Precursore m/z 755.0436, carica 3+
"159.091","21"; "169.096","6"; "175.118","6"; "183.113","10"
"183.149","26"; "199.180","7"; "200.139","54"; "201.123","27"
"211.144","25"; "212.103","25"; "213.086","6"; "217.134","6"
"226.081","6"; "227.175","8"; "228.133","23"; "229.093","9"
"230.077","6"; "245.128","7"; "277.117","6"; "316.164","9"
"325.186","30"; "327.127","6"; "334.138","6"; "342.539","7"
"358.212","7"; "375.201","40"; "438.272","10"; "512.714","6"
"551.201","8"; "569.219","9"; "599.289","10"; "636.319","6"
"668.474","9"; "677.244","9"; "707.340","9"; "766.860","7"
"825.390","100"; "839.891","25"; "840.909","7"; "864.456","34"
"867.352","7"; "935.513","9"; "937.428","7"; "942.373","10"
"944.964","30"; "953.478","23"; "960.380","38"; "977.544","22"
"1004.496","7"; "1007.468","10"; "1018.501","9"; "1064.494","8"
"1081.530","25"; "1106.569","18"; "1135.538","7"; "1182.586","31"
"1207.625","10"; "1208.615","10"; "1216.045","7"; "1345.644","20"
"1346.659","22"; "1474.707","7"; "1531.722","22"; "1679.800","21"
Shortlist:
* NLFPLFGEYTQKPENYFR (99%)
Theoretical neutral mass: 2262.1110 Da | Bond coverage: 12 of 17 | Protein: RINT1 (MEDL_60524, A0A8S3V1R8) | Organism: Mytilus edulis | Measured neutral mass: 2262.109 Da
Annotated peaks: 175.12 (y(1)), 183.15 (int(PL-CO)), 200.14 (a(2)), 211.14 (int(PL)), 217.13 (int(FP-CO)), 228.13 (b(2)), 245.13 (int(FP)), 334.14 (int(FGE)), 358.21 (int(LFP)), 375.20 (b(3)), 599.29 (y(4)), 707.34 (int(PLFGEY)), 825.39 (y(6)), 839.89 (y(13)^2), 944.96 (y(15)^2), 953.48 (y(7)), 1018.50 (y(16)^2), 1064.49 (b(9)-NH3), 1081.53 (b(9)), 1182.59 (b(10)), 1345.64 (y(10)), 1346.66 (y(10) M+1), 1474.71 (y(11)), 1531.72 (y(12))

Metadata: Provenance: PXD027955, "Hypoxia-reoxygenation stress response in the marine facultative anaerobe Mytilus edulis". The origin of the sample is Mytilus edulis. Sample details: material: digestive gland mitochondria; extract: phosphoprotein enrichment; treatment: hypoxia-reoxygenation (10 min anoxia, 15 min reoxygenation). The digestion used trypsin. Measured on Q Exactive.